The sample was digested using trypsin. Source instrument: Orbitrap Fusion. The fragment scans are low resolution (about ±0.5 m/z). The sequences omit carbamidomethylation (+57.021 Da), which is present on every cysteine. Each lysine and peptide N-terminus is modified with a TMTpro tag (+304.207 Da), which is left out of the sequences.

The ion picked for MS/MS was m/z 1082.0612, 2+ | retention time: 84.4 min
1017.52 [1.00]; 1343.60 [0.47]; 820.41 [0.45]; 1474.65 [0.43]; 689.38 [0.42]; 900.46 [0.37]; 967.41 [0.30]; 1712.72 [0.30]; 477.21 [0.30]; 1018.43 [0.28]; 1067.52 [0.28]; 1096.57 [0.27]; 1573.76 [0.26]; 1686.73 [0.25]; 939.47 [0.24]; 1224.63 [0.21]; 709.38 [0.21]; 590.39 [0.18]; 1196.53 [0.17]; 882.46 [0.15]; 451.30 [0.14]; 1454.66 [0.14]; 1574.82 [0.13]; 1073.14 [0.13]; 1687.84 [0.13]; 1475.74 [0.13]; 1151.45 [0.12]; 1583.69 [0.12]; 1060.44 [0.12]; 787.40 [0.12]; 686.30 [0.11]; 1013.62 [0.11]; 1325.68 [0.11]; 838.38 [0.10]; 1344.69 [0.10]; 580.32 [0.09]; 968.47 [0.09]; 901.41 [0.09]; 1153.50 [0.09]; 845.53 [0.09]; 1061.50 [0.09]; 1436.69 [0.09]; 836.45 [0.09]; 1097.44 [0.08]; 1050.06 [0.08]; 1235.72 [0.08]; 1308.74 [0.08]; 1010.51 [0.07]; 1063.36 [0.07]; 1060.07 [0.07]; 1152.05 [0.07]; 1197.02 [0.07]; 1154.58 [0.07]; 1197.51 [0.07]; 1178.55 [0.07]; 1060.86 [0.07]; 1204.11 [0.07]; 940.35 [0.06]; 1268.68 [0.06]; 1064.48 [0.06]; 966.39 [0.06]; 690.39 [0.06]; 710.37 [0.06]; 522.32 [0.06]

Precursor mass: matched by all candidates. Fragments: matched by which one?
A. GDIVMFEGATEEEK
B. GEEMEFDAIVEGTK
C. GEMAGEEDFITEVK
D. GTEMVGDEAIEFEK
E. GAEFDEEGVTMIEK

It's A: GDIVMFEGATEEEK.

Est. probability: 99%
Annotated peaks: y1 = 451.30, b2 = 477.21, y2 = 580.32, b3 = 590.39, b4 = 689.38, b4 isotope = 690.39, y3 = 709.38, y3 isotope = 710.37, y11^2 = 787.40, b5 = 820.41, y4 = 838.38, y5 = 939.47, y5 isotope = 940.35, b6 = 967.41, b6 isotope = 968.47, y6 = 1010.51, y7 = 1067.52, precursor-18^2 = 1073.14, b7 = 1096.57, b7 isotope = 1097.44, b8 = 1153.50, b8 isotope = 1154.58, y8-18 = 1178.55, y8 = 1196.53, b9 = 1224.63, b10 = 1325.68, y9 = 1343.60, y9 isotope = 1344.69, b11-18 = 1436.69, b11 = 1454.66, y10 = 1474.65, y10 isotope = 1475.74, y11 = 1573.76, y11 isotope = 1574.82, b12 = 1583.69, y12 = 1686.73, y12 isotope = 1687.84, b13 = 1712.72